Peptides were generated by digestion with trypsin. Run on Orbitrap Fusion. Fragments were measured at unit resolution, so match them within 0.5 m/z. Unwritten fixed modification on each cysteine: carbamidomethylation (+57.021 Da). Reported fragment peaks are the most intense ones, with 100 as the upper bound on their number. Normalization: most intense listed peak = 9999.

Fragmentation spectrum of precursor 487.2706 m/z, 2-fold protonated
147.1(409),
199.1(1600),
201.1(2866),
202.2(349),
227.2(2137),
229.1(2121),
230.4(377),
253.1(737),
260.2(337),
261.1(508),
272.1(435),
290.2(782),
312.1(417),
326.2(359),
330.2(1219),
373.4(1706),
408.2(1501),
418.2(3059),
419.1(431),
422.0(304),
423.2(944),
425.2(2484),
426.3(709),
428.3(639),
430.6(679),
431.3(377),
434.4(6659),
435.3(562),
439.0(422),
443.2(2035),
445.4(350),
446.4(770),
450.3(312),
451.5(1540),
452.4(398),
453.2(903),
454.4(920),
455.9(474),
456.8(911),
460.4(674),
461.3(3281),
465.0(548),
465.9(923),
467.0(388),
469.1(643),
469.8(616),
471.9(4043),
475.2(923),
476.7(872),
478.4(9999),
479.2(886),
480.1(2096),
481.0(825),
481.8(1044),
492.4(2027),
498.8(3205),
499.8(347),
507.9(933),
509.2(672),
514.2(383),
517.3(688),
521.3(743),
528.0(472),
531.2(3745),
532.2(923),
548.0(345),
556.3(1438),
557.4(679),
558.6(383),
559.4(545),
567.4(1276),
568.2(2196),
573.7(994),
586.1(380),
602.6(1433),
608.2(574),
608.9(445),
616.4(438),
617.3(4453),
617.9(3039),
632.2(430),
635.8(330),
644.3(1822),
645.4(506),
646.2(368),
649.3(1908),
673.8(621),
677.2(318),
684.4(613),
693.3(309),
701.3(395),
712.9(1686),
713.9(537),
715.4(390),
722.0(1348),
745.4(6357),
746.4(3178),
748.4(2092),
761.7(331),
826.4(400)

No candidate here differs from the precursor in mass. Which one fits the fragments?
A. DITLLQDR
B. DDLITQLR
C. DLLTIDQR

Select A (DITLLQDR). Match counts for b and y ions: 11 for A, 3 for B and 8 for C.

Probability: 98%
Annotation:
- 478.4: p-18^2
- 745.4: y6
- 531.2: y4
- 746.4: y6 isotope
- 418.2: y3
- 201.1: a2
- 425.2: b4-18
- 229.1: b2
- 443.2: b4
- 644.3: y5
- 373.4: y6^2
- 556.3: b5
- 330.2: b3
- 532.2: y4 isotope
- 290.2: y2
- 426.3: b4-18 isotope
- 557.4: b5 isotope
- 684.4: b6
- 645.4: y5 isotope
- 419.1: y3 isotope
- 312.1: b3-18
- 514.2: y4-17